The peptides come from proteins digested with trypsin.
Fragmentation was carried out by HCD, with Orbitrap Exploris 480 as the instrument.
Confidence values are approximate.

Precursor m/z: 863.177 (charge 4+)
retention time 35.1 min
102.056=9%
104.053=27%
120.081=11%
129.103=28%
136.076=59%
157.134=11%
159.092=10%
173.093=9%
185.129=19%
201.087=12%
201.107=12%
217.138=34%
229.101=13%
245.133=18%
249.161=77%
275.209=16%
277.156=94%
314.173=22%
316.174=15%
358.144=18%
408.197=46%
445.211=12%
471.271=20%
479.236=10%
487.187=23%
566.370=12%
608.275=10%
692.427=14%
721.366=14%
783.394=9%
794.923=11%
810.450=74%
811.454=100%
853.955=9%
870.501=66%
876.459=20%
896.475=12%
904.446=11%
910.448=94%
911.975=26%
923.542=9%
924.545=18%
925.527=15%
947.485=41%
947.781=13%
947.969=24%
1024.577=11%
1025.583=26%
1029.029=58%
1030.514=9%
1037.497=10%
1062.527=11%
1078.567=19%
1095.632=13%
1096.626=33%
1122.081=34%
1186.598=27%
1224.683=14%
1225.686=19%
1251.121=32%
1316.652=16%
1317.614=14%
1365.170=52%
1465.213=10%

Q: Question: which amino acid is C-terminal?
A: Lysine, symbol K.

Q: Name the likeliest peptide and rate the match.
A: LYMIAEPMEESVYAAYVEGKLHDEDYKKK (confidence 99%)

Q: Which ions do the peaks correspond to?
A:
mz,ion
277.156,b2
910.448,y23^3+
249.161,a2
810.450,y6
136.076,imm Y
1029.029,y17^2+
1365.170,y23^2+
408.197,b3
947.485,y16^2+
1122.081,y19^2+
217.138,int(MI-28)
1251.121,y21^2+
129.103,y1-18
104.053,imm M
1186.598,y20^2+
911.975,y15^2+
487.187,int(EPME)
314.173,int(IAE)
876.459,y14^2+
1078.567,y18^2+
185.129,int(IA)
245.133,int(MI)
358.144,int(EPM)
275.209,y2
1316.652,y22^2+
721.366,b6
229.101,int(PM)
566.370,y4
445.211,int(MIAE)
201.107,int(PM-28)
201.087,int(AE)
794.923,y13^2+
157.134,int(IA-28)
1062.527,y8
1465.213,y25^2+
479.236,int(YMIA)
173.093,int(AE-28)
102.056,imm E

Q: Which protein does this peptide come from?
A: Elongation factor 2 (fusA, Q6LXI2, Methanococcus maripaludis), residues 491 to 519.

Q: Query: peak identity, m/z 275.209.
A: Ion y2 is the peak at m/z 275.209: the last 2 residues (KK), charge 1+.